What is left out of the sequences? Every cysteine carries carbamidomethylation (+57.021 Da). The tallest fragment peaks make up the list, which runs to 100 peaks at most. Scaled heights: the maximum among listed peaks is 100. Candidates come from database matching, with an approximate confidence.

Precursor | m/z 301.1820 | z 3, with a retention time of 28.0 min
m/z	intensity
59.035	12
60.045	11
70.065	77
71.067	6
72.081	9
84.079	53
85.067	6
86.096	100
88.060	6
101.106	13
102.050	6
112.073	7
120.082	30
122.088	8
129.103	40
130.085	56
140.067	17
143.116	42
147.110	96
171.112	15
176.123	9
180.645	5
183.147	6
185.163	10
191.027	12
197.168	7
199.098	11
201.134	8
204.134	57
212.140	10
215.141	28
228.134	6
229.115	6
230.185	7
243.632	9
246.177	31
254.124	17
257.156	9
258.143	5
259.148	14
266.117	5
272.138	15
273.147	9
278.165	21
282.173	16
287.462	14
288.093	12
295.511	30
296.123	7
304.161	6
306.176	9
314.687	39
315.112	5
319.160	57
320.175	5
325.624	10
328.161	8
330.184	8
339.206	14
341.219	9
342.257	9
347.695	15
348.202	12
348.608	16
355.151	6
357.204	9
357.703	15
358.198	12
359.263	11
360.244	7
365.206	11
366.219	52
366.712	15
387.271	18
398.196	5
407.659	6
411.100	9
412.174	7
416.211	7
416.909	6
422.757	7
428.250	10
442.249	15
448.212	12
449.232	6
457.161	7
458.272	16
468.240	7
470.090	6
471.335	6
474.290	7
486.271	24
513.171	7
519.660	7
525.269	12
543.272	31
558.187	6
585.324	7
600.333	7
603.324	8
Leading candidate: GLKEDLVK
Confidence: almost certain
Modified residues: none
Molecular formula: C40H72N10O13
Error: -4.3 ppm
Bonds covered: 7 of 7
Peak assignments: 86.096 immonium L/I; 147.110 y(1); 130.085 y(1)-NH3; 84.079 immonium K-NH3; 366.219 y(6)^2; 143.116 a(2); 129.103 y(1)-H2O; 246.177 y(2); 543.272 b(5); 295.511 precursor-NH3^3; 282.173 y(7)^3; 357.703 y(6)-NH3^2; 171.112 b(2); 272.138 b(5)^2; 101.106 immonium K; 525.269 b(5)-H2O; 359.263 y(3); 428.250 b(4); 357.204 y(6)-H2O^2; 72.081 immonium V; 603.324 y(5); 474.290 y(4); 422.757 y(7)^2; 585.324 y(5)-H2O; 320.175 b(6)-NH3^2

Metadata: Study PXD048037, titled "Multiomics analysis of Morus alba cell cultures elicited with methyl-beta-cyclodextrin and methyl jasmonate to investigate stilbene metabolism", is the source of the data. The analysed material came from Morus alba. Sample details: material: suspension culture cells; extract: total protein, phenol extraction, tryptic digest. The proteins were cleaved with trypsin. The measurements used 6550 iFunnel Q-TOF LC/MS as the mass spectrometer and CID for fragmentation.